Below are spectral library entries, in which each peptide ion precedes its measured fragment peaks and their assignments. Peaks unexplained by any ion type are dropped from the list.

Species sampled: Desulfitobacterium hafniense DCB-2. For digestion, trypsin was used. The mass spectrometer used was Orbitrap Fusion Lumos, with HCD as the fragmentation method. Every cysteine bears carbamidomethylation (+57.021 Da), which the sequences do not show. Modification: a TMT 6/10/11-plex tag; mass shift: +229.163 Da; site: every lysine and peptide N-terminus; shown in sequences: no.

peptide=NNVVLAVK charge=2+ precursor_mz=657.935
186.125 54 int. NV-CO
213.162 34 int. VL
214.121 59 int. NV
230.172 999 intact tag
284.200 45 int. VLA
313.190 48 int. NVV
316.221 133 a1
344.217 419 b1
376.280 549 y1
430.266 262 a2
441.234 27 b2-NH3
458.261 778 b2
475.349 332 y2
529.335 519 a3
540.304 41 b3-NH3
546.387 385 y3
557.330 771 b3
639.373 71 b4-NH3
649.423 90 parent-NH3(2+)
741.490 59 a5
752.457 44 b5-NH3
758.541 280 y5
769.484 512 b5
812.526 36 a6
823.496 54 b6-NH3
840.522 389 b6
857.610 67 y6
939.592 119 b7
971.655 63 y7
How sure: very strong, 99%

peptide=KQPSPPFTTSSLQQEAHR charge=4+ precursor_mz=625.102
101.072 130 Q immonium
110.072 429 H immonium
175.121 431 y1
230.172 999 intact tag
358.250 176 b2(2+)
383.219 259 y3
441.288 197 b4-H2O(2+)
450.294 694 b4(2+)
498.819 118 b5(2+)
526.272 106 int. PSPPF
620.882 436 b7(2+)
640.321 261 y5
662.404 132 b8-H2O(2+)
671.407 246 b8(2+)
712.924 127 b9-H2O(2+)
715.495 108 b2
751.359 115 y6-NH3
768.381 396 y6
799.959 263 b11-H2O(2+)
881.467 229 y7
881.573 104 b4-H2O
899.581 246 b4
968.497 111 y8
How sure: very strong, 99%